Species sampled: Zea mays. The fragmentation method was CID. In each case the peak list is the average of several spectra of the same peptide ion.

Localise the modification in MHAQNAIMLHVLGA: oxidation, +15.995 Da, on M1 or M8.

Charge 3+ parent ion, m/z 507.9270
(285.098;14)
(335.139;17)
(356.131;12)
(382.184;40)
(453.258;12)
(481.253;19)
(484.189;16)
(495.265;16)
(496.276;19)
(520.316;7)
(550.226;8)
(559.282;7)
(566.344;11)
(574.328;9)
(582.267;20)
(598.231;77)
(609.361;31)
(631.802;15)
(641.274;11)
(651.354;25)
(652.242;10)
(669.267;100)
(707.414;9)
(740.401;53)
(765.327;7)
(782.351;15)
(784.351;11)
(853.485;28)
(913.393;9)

It is on M1, making the peptide M(ox)HAQNAIMLHVLGA. M1 fits b5 at 598.231, b6 at 669.267 and y7 at 740.401; the alternative, M8, fails to.

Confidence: 0.99
Peak labels: 285.098: b2, 335.139: b6(2+), 356.131: b3, 382.184: int. MLH, 481.253: int. MLHV, 484.189: b4, 495.265: int. IMLH, 496.276: y5, 582.267: b10(2+), 598.231: b5, 609.361: y6, 631.802: b11(2+), 641.274: a6, 652.242: b6-17, 669.267: b6, 740.401: y7, 765.327: b7-17, 782.351: b7, 853.485: y8, 913.393: b8